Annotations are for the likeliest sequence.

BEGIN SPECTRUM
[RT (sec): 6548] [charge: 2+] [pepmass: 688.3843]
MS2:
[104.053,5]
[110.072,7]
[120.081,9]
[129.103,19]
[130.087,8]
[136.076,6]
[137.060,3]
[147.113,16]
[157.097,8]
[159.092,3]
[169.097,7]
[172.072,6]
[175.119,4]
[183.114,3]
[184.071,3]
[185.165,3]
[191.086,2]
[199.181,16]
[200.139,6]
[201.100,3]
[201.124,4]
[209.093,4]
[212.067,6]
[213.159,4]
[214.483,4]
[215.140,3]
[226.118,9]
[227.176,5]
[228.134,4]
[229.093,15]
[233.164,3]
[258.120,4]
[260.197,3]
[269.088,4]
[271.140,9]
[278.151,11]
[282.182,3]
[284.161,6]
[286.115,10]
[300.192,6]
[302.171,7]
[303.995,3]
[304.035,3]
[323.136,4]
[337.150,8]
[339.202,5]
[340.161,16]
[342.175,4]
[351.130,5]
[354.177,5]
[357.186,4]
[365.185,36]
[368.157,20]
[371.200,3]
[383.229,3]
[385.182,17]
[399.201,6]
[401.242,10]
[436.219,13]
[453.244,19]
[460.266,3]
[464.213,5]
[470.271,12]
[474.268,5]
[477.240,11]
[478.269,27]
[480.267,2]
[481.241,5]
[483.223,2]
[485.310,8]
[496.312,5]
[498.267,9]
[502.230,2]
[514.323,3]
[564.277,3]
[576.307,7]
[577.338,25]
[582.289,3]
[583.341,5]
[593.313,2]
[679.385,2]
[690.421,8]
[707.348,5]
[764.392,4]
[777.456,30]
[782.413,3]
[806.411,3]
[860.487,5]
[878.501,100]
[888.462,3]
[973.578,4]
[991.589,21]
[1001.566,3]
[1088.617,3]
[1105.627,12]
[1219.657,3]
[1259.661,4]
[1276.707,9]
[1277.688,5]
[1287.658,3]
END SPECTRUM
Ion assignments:
- y_1 +K, 147.113
- y_2 +M, 278.151
- y_3 +S, 365.185
- y_4 +L, 478.269
- y_5 +V, 577.338
- y_6 +I, 690.421
- y_7 +S, 777.456
- y_8 +T, 878.501
- y_9 +I, 991.589
- y_10 +N, 1105.627
- b_2 +VG, 157.097
- b_3 +N, 271.140
- b_4 +N, 385.182
- b_5 +I, 498.267
- y_1-NH3, 130.087
- y_8-H2O, 860.487
- y_9-H2O, 973.578
- y_12-NH3, 1259.661
- b_4-NH3, 368.157
- b_5-NH3, 481.241
- b_6-NH3, 582.289
- a_2, 129.103
- a_4, 357.186
- a_5, 470.271
- parent-H2O++, 679.385
- GN internal, 172.072
- SI-H2O internal, 183.114
- IV-CO internal, 185.165
- NI-CO internal, 200.139
- NN-CO internal, 201.100
- SI internal, 201.124
- IV internal, 213.159
- IT internal, 215.140
- NI internal, 228.134
- NN internal, 229.093
- SIV-H2O internal, 282.182
- ITS-H2O internal, 284.161
- GNN internal, 286.115
- SIV internal, 300.192
- ITS internal, 302.171
- NNI internal, 342.175
- GNNI internal, 399.201
- TSIV internal, 401.242
- Imm-M, 104.053
Top candidate: VGNNITSIVLSMK
Confidence: very high
Runners-up: none
Modifications: none | Formula: C59H106N16O19S | Precursor error: -0.0 ppm | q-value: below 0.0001 | Observed mass: 1374.754 Da | Order not fixed by the main ion series: V1-G2

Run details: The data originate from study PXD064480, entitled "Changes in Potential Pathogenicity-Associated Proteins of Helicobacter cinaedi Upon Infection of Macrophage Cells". Sample: Helicobacter cinaedi CCUG 18818 = ATCC BAA-847. Conditions of this sample: strain: ATCC BAA-847. Protease for the digest: trypsin. Measurements were performed with Q Exactive HF as the instrument.